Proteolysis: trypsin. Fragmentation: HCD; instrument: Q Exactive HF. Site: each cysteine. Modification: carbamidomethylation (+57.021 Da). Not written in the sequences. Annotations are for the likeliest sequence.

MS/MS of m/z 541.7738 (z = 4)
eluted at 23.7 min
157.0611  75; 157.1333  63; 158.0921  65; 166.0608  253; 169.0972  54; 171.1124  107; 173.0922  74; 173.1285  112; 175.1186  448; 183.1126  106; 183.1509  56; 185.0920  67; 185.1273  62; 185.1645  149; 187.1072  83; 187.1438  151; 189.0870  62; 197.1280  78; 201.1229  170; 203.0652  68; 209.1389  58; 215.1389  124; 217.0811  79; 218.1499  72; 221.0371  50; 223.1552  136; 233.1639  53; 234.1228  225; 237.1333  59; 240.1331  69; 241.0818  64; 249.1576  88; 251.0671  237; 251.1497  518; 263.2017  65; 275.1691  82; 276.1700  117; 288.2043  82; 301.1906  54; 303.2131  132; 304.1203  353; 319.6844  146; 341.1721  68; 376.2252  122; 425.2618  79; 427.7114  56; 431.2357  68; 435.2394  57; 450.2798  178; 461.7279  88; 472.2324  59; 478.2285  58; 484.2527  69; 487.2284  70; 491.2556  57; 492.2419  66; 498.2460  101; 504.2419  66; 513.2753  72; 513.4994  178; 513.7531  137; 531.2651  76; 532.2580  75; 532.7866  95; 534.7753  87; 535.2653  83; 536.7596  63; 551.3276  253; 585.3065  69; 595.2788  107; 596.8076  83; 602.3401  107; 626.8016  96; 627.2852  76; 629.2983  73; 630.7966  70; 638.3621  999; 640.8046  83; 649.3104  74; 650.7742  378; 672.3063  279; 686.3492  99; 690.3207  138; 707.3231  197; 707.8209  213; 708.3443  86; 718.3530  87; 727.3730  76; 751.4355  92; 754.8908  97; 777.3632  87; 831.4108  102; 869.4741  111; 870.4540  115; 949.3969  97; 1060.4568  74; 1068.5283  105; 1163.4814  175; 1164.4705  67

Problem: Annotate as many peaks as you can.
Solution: 158.0921 is y(1)-NH3, 175.1186 is y(1), 223.1552 is a(2), 251.1497 is b(2), 276.1700 is y(4)++, 303.2131 is y(2), 319.6844 is y(5)++, 376.2252 is y(6)++, 450.2798 is y(3), 491.2556 is y(8)++, 498.2460 is b(8)++, 513.4994 is y(17)++++, 513.7531 is y(17)++++ 13C, 534.7753 is y(9)++, 551.3276 is y(4), 638.3621 is y(5), 640.8046 is b(11)-H2O++, 707.3231 is b(12)++, 707.8209 is b(12)++ 13C, 751.4355 is y(6), 777.3632 is y(13)-H2O++, 1068.5283 is y(9)

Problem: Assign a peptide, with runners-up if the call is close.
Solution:
1) IHVDKECLTSDDISTFKR (confidence 0.99)